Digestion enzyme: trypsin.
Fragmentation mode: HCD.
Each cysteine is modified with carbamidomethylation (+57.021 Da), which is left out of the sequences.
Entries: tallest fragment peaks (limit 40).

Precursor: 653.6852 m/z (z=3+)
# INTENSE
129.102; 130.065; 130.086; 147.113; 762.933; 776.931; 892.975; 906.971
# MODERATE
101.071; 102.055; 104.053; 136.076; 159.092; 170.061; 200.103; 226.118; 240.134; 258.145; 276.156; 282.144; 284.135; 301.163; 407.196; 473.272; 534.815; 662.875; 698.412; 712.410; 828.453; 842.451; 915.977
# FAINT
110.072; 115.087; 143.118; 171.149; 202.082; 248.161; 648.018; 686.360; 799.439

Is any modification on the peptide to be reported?
No modification to report.

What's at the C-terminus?
Lysine (K).

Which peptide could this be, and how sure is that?
SGRVAQSILRQAGVEMEK
Posterior probability: 0.99
Could also be: nothing close

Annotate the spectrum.
| m/z | ion |
|---|---|
| 147.113 | y1 +K |
| 276.156 | y2 +E |
| 407.196 | y3 +M |
| 301.163 | b3 +SGR |
| 686.360 | b7 |
| 799.439 | b8 +I |
| 534.815 | b10^2 +LR |
| 662.875 | b13^2 +QAG |
| 712.410 | b14^2 +V |
| 776.931 | b15^2 +E |
| 842.451 | b16^2 +M |
| 906.971 | b17^2 +E |
| 129.102 | y1-H2O |
| 130.086 | y1-NH3 |
| 258.145 | y2-H2O |
| 284.135 | b3-NH3 |
| 200.103 | int. AQ |
| 101.071 | Imm-Q |
| 102.055 | Imm-E |
| 104.053 | Imm-M |

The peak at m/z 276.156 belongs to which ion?
m/z 276.156 = y2; the last 2 residues (EK), charge 1+.

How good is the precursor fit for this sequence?
Compared with the calculated m/z (653.6862), the error amounts to -1.5 ppm.

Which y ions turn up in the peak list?
y1, y2 and y3.